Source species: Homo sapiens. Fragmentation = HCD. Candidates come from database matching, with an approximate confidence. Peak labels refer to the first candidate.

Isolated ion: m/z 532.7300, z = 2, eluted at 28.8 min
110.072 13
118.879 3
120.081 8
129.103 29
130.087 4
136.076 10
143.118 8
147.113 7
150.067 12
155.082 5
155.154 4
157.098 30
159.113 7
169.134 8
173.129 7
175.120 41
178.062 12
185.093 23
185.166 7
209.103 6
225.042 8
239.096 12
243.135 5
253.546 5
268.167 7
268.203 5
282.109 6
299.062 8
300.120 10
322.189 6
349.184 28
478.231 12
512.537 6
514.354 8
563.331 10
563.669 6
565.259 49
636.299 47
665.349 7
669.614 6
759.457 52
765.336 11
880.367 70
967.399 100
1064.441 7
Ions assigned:
157.098,a2
175.120,y1
185.093,b2
282.109,b3-H2O
300.120,b3
349.184,y3
478.231,y4
565.259,y5
636.299,y6
765.336,y7
880.367,y8
967.399,y9
Suggested sequence: PSDEASESSR, 99%
Modified residues: none
Molecular formula: C40H65N13O21
Matched intensity: 58%
Source protein: Voltage-dependent L-type calcium channel subunit beta-3 (CACNB3, P54284)
Neutral mass: 1063.445 Da
Stretches of unproven order: none